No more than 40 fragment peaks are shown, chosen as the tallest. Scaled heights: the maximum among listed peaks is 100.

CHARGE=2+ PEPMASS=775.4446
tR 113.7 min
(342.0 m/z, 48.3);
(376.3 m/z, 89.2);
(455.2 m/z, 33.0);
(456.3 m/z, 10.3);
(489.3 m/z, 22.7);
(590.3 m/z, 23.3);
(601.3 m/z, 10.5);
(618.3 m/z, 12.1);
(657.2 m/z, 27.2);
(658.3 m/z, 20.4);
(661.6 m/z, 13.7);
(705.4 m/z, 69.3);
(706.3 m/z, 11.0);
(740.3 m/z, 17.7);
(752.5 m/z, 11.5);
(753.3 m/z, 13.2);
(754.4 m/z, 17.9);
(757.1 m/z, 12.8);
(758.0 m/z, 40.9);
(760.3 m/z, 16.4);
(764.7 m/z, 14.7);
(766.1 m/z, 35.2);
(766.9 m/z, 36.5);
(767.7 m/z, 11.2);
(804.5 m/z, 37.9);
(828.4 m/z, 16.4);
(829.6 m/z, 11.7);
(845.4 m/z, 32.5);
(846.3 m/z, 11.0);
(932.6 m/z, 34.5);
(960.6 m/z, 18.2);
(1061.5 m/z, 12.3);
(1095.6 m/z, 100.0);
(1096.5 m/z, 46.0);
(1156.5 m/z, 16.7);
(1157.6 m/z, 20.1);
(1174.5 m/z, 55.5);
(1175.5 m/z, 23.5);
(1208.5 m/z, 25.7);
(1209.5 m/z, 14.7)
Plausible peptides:
1. NNLIYQVDTLK[+229.1629], probability 99%
Mods: a TMT 6/10/11-plex tag on K11 | Precursor mass error: +2.1 ppm | Intensity explained: 75% | Backbone bonds with an ion: 9 of 10 | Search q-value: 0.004 | Observed mass: 1548.875 Da | Order not fixed by the main ion series: none
Peak labels:
(342.0 m/z, 48.3) b3;
(376.3 m/z, 89.2) y1;
(455.2 m/z, 33.0) b4;
(456.3 m/z, 10.3) b4 M+1;
(489.3 m/z, 22.7) y2;
(590.3 m/z, 23.3) y3;
(601.3 m/z, 10.5) b5-NH3;
(618.3 m/z, 12.1) b5;
(657.2 m/z, 27.2) ?;
(658.3 m/z, 20.4) ?;
(661.6 m/z, 13.7) y9++;
(705.4 m/z, 69.3) y4;
(706.3 m/z, 11.0) y4 M+1;
(740.3 m/z, 17.7) ?;
(752.5 m/z, 11.5) ?;
(753.3 m/z, 13.2) ?;
(754.4 m/z, 17.9) ?;
(757.1 m/z, 12.8) ?;
(758.0 m/z, 40.9) ?;
(760.3 m/z, 16.4) ?;
(764.7 m/z, 14.7) ?;
(766.1 m/z, 35.2) precursor-H2O++;
(766.9 m/z, 36.5) ?;
(767.7 m/z, 11.2) ?;
(804.5 m/z, 37.9) y5;
(828.4 m/z, 16.4) b7-NH3;
(829.6 m/z, 11.7) ?;
(845.4 m/z, 32.5) b7;
(846.3 m/z, 11.0) b7 M+1;
(932.6 m/z, 34.5) y6;
(960.6 m/z, 18.2) ?;
(1061.5 m/z, 12.3) b9;
(1095.6 m/z, 100.0) y7;
(1096.5 m/z, 46.0) y7 M+1;
(1156.5 m/z, 16.7) b10-H2O;
(1157.6 m/z, 20.1) b10-NH3;
(1174.5 m/z, 55.5) b10;
(1175.5 m/z, 23.5) b10 M+1;
(1208.5 m/z, 25.7) y8;
(1209.5 m/z, 14.7) y8 M+1

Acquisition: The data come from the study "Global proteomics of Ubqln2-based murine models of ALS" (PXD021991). The study covers Homo sapiens and Mus musculus. The sample: material: hippocampus; tmt channels: Ubqln2 knockout and wild type littermates mixed; method: TMT10-plex SPS-MS3, Orbitrap Fusion; fraction: 3. Digestion protease: trypsin. The fragmentation method was CID. Fragment masses are of low resolution, good to about 0.5 m/z.